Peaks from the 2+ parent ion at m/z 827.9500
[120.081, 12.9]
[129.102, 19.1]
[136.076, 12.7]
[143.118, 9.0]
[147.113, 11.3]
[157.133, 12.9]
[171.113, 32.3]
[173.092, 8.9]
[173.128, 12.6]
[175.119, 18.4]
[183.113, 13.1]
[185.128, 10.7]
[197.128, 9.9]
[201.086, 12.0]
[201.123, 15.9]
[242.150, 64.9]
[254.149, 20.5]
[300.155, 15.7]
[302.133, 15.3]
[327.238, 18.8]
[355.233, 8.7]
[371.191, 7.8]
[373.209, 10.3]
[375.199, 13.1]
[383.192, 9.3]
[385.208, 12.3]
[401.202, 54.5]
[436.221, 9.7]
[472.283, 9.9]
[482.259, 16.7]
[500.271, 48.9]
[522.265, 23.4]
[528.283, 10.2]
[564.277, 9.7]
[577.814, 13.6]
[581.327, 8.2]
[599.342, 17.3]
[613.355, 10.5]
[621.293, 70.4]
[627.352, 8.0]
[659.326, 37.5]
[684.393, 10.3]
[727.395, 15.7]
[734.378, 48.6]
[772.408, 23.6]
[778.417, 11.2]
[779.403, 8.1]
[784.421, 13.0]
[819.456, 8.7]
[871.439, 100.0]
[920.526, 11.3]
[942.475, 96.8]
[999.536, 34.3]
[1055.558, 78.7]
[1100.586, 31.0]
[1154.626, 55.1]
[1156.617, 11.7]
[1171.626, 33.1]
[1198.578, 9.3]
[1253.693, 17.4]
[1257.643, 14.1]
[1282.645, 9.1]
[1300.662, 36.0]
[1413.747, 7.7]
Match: VAAIEATGAVIHFGNGK - high, 90%
Chemical formula: C74H119N21O22
Share of listed intensity explained: 40%
From protein: Dynein axonemal assembly factor 5 (DNAAF5, Q86Y56)
Residues: 225-241
Protein's organism: Homo sapiens
Measured neutral mass: 1653.885 Da
Fragment annotation:
- 147.113: y1
- 375.199: y4
- 522.265: y5
- 659.326: y6
- 772.408: y7
- 999.536: y10
- 500.271: y10++
- 1100.586: y11
- 1171.626: y12
- 1300.662: y13
- 1413.747: y14
- 778.417: y16++
- 171.113: b2
- 242.150: b3
- 355.233: b4
- 784.421: b9
- 129.102: y1-H2O
- 1282.645: y13-H2O
- 734.378: y15-NH3++
- 143.118: a2
- 327.238: a4
- 302.133: EAT internal
- 385.208: AAIE internal
- 120.081: imm. F
Another precursor seems to contribute: VTAEVVLAHLGGGSTSR (2+, m/z 827.45): y1 175.119, b2 201.123, b4 401.202, y6 564.277, b6 599.342, y7 621.293, y9 871.439, y10 942.475, y11 1055.558, y12 1154.626, y13 1253.693

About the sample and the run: Derived from Homo sapiens. Experimental condition: run type: fraction series; strain: HEK293; material: cells; dose: 250 µg peptide; fraction: 06. The digestion used trypsin. Peptides were fragmented with HCD.